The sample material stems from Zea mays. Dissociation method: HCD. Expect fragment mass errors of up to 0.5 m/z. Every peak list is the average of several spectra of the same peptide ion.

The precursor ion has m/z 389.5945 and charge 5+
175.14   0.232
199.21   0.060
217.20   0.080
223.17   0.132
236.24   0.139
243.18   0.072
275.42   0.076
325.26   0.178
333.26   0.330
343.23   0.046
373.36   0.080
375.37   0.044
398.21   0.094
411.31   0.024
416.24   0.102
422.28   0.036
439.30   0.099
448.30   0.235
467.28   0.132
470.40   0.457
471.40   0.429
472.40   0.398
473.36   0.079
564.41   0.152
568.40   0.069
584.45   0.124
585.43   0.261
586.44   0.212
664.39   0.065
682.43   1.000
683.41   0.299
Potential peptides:
#1 LPHSYLMEYKPHDASR (90%)
Modified residues: none
Chemical formula: C87H130N24O25S
Order not fixed by the main ion series: L1-E8, Y9-K10, A14-S15
Assignments:
- 682.43: y6
- 333.26: y3
- 683.41: y6 13C
- 585.43: y5
- 448.30: y4
- 175.14: y1
- 325.26: y8 3+
- 664.39: y6-H2O